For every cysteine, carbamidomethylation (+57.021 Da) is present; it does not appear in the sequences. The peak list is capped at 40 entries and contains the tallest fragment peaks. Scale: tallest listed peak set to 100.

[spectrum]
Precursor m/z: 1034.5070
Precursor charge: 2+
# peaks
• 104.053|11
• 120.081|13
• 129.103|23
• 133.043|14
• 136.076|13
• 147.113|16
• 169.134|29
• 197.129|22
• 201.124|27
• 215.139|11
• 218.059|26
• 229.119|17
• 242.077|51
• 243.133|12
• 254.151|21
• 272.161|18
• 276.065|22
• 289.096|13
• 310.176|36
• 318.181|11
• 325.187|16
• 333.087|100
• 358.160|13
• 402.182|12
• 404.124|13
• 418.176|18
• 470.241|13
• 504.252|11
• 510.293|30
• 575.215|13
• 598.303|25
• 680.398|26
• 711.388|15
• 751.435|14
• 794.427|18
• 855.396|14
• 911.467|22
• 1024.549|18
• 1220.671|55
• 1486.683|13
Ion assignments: y1+ = 147.113, y2+ = 310.176, y4+ = 510.293, y6+ = 680.398, y7+ = 751.435, y8+ = 911.467, y9+ = 1024.549, y11+ = 1220.671, b2+ = 218.059, b3+ = 333.087, b5+ = 575.215, y1-H2O+ = 129.103, int PV-CO = 169.134, int PV = 197.129, int TV = 201.124, int IT = 215.139, int DL = 229.119, int LE = 243.133, int GIT-H2O = 254.151, int GIT = 272.161, int CD = 276.065, int CAG = 289.096, int DLE = 358.160, int LCAG = 402.182, int PVLC = 470.241, int PVLCAG = 598.303, Imm-C(cam) = 133.043, Imm-Y = 136.076
Possible peptides:
- GCDLETTAPVLCAGITVYK (prob. 99%)
Modified residues: only the fixed ones; Formula: C89H146N22O30S2; Calculated mass: 2067.0017 Da; Precursor error: -1.1 ppm; Share of listed intensity explained: 76%; Cleavages seen: 11 of 18; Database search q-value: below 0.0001; Species: Neurospora crassa; Neutral mass: 2066.999 Da

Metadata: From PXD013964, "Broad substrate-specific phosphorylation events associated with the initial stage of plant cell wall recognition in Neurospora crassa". Derived from Neurospora crassa. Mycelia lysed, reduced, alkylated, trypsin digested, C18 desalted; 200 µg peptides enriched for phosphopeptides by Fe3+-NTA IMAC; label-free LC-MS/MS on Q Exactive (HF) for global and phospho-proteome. Sample details: strain: FGSC 2489; genotype: wild type; medium: Vogel's salts, pre-grown on 2% sucrose; treatment: D-galacturonic acid + L-rhamnose; dose: 1 mM each; time: 2 minute. Digested with trypsin.